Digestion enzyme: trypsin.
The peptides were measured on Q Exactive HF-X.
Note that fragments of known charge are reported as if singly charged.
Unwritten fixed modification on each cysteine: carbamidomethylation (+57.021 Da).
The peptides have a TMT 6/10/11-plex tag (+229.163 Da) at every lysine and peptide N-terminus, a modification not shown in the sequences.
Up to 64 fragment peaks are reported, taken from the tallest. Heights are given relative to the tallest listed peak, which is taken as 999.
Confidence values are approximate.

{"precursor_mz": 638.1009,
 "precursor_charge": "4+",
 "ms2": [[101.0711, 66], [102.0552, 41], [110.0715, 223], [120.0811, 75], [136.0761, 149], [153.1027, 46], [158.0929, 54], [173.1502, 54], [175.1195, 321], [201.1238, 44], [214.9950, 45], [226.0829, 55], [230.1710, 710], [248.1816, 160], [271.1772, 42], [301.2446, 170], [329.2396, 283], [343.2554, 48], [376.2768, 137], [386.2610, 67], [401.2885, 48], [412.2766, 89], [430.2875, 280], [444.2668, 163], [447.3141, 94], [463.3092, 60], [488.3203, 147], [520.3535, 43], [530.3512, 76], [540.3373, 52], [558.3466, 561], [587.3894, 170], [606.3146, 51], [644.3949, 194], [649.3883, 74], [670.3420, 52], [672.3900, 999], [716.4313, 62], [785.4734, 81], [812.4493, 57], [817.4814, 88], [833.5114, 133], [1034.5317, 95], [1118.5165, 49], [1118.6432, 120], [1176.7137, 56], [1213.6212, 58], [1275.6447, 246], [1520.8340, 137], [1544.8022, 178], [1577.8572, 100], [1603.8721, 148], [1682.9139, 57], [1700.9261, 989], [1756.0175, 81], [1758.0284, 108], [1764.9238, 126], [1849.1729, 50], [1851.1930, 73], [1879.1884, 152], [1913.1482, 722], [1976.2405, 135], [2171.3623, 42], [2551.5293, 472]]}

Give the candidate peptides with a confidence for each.
VTQNLPM(ox)KEGCTEVSLLR - firm

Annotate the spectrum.
| m/z | ion |
|---|---|
| 101.0711 | immonium Q |
| 102.0552 | immonium E |
| 158.0929 | y1-NH3 |
| 175.1195 | y1 |
| 230.1710 | whole tag |
| 271.1772 | y2-NH3 |
| 301.2446 | a1 |
| 329.2396 | b1 |
| 401.2885 | y3 |
| 412.2766 | b2-H2O |
| 430.2875 | b2 |
| 488.3203 | y4 |
| 530.3512 | a3 |
| 540.3373 | b3-H2O |
| 558.3466 | b3 |
| 587.3894 | y5 |
| 644.3949 | a4 |
| 672.3900 | b4 |
| 716.4313 | y6 |
| 785.4734 | b5 |
| 817.4814 | y7 |
| 1034.5317 | y9 |
| 1520.8340 | y11 |
| 1603.8721 | y12-CH4SO |
| 1700.9261 | y13-CH4SO |
| 1764.9238 | y13 |

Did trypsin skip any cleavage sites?
n = 1; after K8.